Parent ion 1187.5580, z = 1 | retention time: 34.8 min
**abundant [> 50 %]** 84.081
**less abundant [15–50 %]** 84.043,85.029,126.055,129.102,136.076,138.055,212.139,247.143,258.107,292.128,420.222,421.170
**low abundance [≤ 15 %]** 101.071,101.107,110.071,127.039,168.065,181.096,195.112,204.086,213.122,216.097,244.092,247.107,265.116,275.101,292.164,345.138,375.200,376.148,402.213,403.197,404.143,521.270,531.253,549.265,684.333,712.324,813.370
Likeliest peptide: KYQEYTNEL [99%]
Modified residues: none
Elemental formula: C53H78N12O19
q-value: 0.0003
Protein: Serine/threonine-protein kinase TBK1 (TBK1, Q9UHD2)
Residues: 646-654
Precursor neutral mass: 1186.551 Da
Interpreted peaks: [(84.043, "imm(E-H2O)"), (84.081, "imm(K-NH3)"), (101.071, "imm(Q)"), (101.107, "a1"), (136.076, "imm(Y)"), (292.164, "b2"), (420.222, "b3"), (521.270, "a4"), (531.253, "b4-H2O"), (549.265, "b4"), (684.333, "a5"), (712.324, "b5"), (813.370, "b6")]

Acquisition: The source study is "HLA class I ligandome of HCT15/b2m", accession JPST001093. Organism: Homo sapiens. The peptides under study were measured in the absence of a protease digestion step. Instrument for these spectra: Q Exactive.